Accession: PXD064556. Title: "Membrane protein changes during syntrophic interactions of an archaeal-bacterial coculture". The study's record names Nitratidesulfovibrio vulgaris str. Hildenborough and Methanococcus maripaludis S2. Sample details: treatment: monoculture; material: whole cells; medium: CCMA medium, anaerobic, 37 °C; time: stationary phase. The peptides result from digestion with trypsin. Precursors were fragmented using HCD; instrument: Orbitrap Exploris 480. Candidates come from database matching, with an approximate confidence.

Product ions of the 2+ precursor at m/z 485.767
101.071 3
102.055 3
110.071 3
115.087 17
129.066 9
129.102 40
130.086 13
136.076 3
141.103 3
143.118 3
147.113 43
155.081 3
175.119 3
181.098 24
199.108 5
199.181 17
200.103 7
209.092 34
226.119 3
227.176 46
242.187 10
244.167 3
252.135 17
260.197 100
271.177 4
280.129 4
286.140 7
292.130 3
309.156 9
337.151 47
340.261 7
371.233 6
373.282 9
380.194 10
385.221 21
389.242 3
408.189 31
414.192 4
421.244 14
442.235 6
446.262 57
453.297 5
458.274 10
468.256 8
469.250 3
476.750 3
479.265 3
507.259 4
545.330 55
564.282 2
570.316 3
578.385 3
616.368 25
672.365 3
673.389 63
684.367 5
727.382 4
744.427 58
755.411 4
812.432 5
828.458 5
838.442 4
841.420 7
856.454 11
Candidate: EPAGAVGEIK
Probability correct: 99%
Monoisotopic mass: 969.5131 Da
Cleavages seen: 9 of 9
Species: Methanococcus maripaludis
Precursor neutral mass: 969.519 Da
Residues whose order the peaks leave open: none
Ion assignments: y1 (147.11), y2 (260.20), y3 (389.24), y4 (446.26), y5 (545.33), y6 (616.37), y7 (673.39), y8 (744.43), y9(2+) (421.24), y1-H2O (129.10), y1-NH3 (130.09), y2-H2O (242.19), y3-H2O (371.23), b2-H2O (209.09), b3-H2O (280.13), b4-H2O (337.15), b5-H2O (408.19), b6-H2O (507.26), b7-H2O (564.28), a1 (102.06), a2 (199.11), internal-AG-CO (101.07), internal-AG (129.07), internal-AGA (200.10), internal-PAG (226.12), internal-VGE (286.14)